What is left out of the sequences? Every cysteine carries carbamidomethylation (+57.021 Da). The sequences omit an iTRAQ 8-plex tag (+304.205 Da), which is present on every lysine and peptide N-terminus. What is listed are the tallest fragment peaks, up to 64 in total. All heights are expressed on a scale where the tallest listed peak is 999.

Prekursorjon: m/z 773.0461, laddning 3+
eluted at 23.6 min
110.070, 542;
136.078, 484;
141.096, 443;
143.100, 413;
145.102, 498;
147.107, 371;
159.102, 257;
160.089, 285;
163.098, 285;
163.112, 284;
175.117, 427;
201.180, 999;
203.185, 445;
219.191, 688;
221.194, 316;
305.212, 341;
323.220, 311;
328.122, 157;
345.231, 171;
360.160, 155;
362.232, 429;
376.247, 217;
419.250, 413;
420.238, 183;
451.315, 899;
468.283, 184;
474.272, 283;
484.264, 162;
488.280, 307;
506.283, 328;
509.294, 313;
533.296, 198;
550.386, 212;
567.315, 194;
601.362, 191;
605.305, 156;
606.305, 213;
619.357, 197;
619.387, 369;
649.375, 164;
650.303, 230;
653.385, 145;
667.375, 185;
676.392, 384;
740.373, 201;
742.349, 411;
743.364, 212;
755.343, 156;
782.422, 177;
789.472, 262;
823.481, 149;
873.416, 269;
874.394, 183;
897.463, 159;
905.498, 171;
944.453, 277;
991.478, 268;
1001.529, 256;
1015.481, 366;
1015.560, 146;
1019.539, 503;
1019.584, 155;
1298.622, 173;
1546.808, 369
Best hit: NSIGIDDPDAAAMHMEIGR - very high
Formula: C89[13C]7H157N28[15N]O33S2 | Calculated monoisotopic mass: 2316.1145 Da | Explained intensity: 29% | Backbone bonds with an ion: 12 of 18
Assigned peaks:
110.070  imm H
1019.539  b7+
175.117  y1+
419.250  b1+
676.392  b4+
1015.481  y9+
305.212  intact tag
506.283  b2+
488.280  b2-H2O+
474.272  y4+
944.453  y8+
873.416  y7+
789.472  b5+
1001.529  b7-H2O+
601.362  b3-H2O+
1298.622  y12+
345.231  y3+
605.305  y5+

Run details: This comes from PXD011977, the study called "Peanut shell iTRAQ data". The sample comes from Arachis hypogaea. Sample conditions: run type: fraction series; material: shell; extract: high-pH reversed-phase peptide fraction; itraq channels: mixed treatment conditions. Proteolysis was carried out with trypsin. Instrument | TripleTOF 5600.